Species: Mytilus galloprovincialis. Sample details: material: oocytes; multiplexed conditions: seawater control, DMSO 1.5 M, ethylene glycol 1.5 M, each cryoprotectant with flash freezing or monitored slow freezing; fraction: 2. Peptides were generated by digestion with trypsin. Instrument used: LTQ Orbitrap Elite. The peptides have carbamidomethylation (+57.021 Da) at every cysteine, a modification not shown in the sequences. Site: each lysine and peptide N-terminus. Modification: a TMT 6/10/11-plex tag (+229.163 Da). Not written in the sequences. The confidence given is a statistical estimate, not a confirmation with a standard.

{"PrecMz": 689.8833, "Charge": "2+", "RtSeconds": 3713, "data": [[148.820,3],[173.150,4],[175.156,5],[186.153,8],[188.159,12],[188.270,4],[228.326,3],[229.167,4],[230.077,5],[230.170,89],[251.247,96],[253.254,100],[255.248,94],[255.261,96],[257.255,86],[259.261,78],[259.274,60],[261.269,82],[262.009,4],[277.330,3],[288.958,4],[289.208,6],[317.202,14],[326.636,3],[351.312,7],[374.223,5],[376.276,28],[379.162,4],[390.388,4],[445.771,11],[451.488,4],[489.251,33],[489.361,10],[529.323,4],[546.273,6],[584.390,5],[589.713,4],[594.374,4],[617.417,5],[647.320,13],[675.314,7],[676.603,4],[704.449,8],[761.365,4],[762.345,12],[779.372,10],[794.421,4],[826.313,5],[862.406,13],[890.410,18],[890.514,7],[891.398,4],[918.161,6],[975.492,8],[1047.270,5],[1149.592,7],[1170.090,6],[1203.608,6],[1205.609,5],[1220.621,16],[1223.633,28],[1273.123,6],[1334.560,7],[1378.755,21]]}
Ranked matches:
1. SGDGESQIK, high
Formula: C52[13C]8H101N13[15N]2O21; Calculated monoisotopic mass: 1377.7506 Da; Precursor mass error: +1.1 ppm; Bonds covered: 8 of 8; Protein: Translocon-associated protein subunit delta (MGAL_10B033427, A0A8B6GCA5); Location: 120-128; Organism: Mytilus galloprovincialis; Order taken from the database: none
Peak annotations: 230.170 [intact tag], 289.208 [a1], 317.202 [b1], 374.223 [b2], 376.276 [y1], 489.251 [b3], 489.361 [y2], 546.273 [b4], 617.417 [y3], 647.320 [a5], 675.314 [b5], 704.449 [y4], 762.345 [b6], 862.406 [a7], 890.410 [b7], 890.514 [y6], 1378.755 [precursor]